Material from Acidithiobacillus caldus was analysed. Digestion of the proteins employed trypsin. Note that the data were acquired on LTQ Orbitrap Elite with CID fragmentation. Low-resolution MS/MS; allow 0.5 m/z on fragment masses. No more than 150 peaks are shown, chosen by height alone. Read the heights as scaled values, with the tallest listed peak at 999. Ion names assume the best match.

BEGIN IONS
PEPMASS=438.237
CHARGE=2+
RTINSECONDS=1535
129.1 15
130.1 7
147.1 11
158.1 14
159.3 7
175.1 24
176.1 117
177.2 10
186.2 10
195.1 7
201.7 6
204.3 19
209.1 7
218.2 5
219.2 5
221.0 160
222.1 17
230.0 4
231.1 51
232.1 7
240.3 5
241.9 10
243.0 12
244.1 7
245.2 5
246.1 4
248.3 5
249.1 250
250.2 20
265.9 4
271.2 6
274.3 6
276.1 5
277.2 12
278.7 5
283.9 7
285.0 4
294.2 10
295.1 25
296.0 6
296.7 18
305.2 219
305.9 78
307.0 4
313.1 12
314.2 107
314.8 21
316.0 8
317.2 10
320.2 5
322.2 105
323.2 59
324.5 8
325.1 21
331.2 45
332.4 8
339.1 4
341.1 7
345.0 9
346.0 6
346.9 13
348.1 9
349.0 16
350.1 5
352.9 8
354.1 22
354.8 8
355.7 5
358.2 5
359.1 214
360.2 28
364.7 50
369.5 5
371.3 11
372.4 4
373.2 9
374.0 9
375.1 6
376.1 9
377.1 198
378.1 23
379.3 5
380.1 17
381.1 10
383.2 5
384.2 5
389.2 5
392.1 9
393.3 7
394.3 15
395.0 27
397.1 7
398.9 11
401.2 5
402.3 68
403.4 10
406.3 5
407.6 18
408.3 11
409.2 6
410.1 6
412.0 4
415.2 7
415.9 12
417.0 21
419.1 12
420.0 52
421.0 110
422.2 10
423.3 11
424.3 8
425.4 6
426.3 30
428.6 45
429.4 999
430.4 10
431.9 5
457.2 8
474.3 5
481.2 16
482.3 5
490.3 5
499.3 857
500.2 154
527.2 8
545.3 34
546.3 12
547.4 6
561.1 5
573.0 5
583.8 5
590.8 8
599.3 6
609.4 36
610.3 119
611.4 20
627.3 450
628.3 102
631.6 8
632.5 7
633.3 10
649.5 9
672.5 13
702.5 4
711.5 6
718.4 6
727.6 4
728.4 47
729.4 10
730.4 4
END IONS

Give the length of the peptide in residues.
Number of residues: 8.

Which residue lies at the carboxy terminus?
That is lysine (K).

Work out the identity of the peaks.
305.2 y3; 402.3 y4; 499.3 y5; 627.3 y6; 314.2 y6²⁺; 728.4 y7; 364.7 y7²⁺; 249.1 b2; 377.1 b3; 609.4 y6-H2O; 610.3 y6-NH3; 231.1 b2-H2O; 359.1 b3-H2O; 221.0 a2; 429.4 parent-H2O²⁺; 378.1 b3 isotope; 403.4 y4 isotope; 500.2 y5 isotope; 611.4 y6-NH3 isotope; 628.3 y6 isotope; 729.4 y7 isotope

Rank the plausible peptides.
FTQPPTGK (confidence 99%)

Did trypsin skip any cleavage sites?
None present.

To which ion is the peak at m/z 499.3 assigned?
The peak at m/z 499.3 comes from y5, that is, the last 5 residues (PPTGK), charge 1+.